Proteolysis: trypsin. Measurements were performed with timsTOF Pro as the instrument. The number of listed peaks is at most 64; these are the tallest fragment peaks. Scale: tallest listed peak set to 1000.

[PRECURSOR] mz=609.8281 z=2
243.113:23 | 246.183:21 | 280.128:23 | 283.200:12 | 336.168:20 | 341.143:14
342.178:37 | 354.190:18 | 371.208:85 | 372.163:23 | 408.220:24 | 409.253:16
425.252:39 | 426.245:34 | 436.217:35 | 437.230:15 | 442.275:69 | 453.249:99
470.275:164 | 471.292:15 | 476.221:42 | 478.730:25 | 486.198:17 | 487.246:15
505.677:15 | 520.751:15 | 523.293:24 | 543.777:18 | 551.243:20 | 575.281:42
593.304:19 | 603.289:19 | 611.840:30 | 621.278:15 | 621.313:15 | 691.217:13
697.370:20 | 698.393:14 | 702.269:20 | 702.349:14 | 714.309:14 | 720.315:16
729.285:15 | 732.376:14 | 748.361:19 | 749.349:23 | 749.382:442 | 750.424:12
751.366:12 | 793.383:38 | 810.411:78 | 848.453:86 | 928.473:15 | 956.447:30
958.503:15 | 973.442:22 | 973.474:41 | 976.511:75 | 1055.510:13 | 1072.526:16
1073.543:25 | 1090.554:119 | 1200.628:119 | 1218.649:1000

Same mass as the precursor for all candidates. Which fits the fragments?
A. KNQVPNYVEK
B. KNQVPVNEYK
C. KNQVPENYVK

Chosen: C (KNQVPENYVK).

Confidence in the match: 99%
Explained peaks: 246.183 = y2, 523.293 = y4, 749.382 = y6, 848.453 = y7, 976.511 = y8, 1090.554 = y9, 371.208 = b3, 470.275 = b4, 810.411 = b7, 973.474 = b8, 487.246 = b8 2+, 1072.526 = b9, 958.503 = y8-H2O, 1073.543 = y9-NH3, 453.249 = b4-NH3, 793.383 = b7-NH3, 956.447 = b8-NH3, 478.730 = b8-NH3 2+, 1055.510 = b9-NH3, 442.275 = a4, 1218.649 = precursor, 342.178 = int. NQV